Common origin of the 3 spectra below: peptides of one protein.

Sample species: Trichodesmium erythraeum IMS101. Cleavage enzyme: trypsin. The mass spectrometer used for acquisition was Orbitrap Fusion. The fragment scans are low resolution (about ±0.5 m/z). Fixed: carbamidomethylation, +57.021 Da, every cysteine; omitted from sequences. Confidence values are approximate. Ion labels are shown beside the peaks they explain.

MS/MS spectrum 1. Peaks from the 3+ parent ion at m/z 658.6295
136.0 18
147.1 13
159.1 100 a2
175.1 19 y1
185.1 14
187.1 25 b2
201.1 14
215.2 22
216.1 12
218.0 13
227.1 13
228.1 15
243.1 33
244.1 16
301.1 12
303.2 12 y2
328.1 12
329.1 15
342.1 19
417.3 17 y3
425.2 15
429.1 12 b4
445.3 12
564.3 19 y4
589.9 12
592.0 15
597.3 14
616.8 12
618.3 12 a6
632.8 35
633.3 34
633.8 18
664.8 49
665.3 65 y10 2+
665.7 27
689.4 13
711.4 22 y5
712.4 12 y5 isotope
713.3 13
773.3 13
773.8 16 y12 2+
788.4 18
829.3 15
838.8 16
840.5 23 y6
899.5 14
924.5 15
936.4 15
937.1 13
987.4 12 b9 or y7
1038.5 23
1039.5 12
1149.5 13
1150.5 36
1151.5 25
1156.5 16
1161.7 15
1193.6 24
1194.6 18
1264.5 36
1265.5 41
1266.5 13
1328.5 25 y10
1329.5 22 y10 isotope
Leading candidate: SVLEGCPEDM[+15.9949]EFFNKR
Probability correct: 0.99

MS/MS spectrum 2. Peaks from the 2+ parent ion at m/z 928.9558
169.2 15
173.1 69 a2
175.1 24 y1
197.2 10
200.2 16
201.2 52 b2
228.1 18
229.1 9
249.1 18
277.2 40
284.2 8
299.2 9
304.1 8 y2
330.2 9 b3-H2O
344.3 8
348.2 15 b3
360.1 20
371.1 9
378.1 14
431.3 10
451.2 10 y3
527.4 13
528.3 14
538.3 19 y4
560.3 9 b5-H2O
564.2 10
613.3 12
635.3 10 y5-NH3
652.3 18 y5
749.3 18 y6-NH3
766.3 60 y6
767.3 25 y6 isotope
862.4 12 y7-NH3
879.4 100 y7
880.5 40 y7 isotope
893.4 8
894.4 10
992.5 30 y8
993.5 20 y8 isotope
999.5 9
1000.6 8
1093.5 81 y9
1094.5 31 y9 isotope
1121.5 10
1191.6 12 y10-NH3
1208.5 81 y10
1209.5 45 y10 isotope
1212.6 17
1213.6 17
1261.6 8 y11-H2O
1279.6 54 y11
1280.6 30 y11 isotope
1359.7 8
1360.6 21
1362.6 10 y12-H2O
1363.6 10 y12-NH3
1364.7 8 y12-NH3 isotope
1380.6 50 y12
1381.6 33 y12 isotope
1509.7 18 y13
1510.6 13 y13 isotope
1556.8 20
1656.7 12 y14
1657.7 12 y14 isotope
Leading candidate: TVFETADTIINNSFER
Probability correct: 0.99

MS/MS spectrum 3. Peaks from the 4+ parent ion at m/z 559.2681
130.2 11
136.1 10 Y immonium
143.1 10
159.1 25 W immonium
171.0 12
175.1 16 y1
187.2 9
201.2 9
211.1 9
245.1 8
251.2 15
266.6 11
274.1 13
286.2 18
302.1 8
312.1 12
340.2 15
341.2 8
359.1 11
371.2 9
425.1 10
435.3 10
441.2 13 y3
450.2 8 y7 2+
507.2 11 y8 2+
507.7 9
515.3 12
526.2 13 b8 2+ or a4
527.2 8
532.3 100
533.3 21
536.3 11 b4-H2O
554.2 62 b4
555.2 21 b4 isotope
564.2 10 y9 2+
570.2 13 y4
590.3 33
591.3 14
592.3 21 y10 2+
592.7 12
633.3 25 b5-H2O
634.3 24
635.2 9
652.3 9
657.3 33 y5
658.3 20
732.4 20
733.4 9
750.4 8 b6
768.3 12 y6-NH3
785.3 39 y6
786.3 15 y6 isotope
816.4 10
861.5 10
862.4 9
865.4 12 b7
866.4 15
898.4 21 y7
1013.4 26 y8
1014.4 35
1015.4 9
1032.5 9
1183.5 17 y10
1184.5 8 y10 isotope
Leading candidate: KFDYPVDWGLDLQSEHER
Probability correct: 0.99

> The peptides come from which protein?
Asparagine--tRNA ligase (asnS, Q112U9).

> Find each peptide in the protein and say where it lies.
SVLEGCPEDMEFFNKR (273-288), TVFETADTIINNSFER (292-307), KFDYPVDWGLDLQSEHER (323-340).

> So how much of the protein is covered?
Covered: 50 of 463 residues = 11%.